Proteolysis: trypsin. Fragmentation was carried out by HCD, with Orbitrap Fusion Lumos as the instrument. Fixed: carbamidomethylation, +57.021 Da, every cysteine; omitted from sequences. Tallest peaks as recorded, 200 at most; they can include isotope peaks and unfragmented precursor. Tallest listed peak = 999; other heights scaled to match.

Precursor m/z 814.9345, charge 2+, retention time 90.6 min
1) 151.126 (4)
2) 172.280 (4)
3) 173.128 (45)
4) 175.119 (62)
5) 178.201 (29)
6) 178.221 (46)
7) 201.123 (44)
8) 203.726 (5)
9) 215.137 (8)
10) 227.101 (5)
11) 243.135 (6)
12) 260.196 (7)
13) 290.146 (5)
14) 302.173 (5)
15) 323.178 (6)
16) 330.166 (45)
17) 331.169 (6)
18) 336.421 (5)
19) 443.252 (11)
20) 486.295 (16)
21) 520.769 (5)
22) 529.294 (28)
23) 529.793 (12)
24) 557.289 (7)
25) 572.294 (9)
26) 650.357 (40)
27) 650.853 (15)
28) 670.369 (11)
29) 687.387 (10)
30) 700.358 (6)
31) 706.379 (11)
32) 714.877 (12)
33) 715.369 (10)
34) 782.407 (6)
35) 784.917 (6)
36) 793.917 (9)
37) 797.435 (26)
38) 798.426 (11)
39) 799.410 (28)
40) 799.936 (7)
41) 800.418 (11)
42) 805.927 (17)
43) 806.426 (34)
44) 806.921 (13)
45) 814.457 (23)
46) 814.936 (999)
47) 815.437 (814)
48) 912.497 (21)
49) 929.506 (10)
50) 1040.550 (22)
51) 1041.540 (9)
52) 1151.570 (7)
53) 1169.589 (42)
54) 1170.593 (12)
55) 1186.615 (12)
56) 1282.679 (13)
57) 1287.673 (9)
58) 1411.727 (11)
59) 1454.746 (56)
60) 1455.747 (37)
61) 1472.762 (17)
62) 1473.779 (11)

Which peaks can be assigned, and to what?
* 175.119 = y1 +R
* 290.146 = y2 +D
* 687.387 = y5 +LQR
* 929.506 = y7 +LE
* 529.294 = y8^2 +Q
* 1186.615 = y9 +E
* 650.357 = y10^2 +I
* 714.877 = y11^2 +E
* 201.123 = b2 +SL
* 330.166 = b3 +E
* 443.252 = b4 +I
* 572.294 = b5 +E
* 700.358 = b6 +Q
* 670.369 = b11^2
* 1454.746 = b12 +D
* 557.289 = y4-NH3
* 798.426 = y6-H2O
* 799.410 = y6-NH3
* 912.497 = y7-NH3
* 1040.550 = y8-NH3
* 520.769 = y8-NH3^2
* 1169.589 = y9-NH3
* 1282.679 = y10-NH3
* 1411.727 = y11-NH3
* 173.128 = a2
* 302.173 = a3
* 805.927 = p-H2O^2
* 806.426 = p-NH3^2
* 814.936 = p^2
* 215.137 = int LE-CO
* 243.135 = int LE
* 331.169 = b3+i
* 529.793 = y8^2+i
* 650.853 = y10^2+i
* 800.418 = y6-NH3+i
* 806.921 = p-NH3^2+i
* 815.437 = p^2+i
* 1170.593 = y9-NH3+i
* 1455.747 = b12+i

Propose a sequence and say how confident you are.
SLEIEQLELQRDR
Conf.: secure

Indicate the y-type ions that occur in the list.
y1, y2, y5, y7, y8, y9, y10 and y11.